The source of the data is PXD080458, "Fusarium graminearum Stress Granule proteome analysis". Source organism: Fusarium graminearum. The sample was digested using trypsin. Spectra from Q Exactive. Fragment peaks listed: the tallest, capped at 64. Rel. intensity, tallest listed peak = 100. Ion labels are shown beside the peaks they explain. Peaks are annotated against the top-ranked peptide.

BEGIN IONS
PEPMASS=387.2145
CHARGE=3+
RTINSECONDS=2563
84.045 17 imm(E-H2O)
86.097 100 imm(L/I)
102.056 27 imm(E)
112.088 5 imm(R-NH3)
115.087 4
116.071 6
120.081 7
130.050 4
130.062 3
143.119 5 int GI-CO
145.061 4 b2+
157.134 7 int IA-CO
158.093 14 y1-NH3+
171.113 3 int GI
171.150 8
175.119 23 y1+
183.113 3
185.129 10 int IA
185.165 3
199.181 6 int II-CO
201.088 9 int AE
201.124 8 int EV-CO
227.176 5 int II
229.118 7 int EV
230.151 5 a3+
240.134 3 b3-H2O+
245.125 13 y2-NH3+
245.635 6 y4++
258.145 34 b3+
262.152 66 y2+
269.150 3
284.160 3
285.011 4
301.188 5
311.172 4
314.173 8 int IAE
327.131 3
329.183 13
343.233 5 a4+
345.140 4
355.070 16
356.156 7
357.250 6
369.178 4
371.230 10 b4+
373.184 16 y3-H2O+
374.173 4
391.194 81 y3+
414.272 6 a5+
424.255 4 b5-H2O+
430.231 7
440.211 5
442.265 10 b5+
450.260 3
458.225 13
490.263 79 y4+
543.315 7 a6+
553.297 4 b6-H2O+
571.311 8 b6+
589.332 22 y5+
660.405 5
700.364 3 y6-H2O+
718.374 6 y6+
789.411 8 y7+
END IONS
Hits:
1. SGIIAEVVESR | 0.99
PTMs: none
Formula: C49H86N14O18
Precursor mass error: -2.4 ppm
Explained intensity: 82%
Cleavages seen: 9 of 10
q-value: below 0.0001
Observed mass: 1158.622 Da
Stretches of unproven order: S1-G2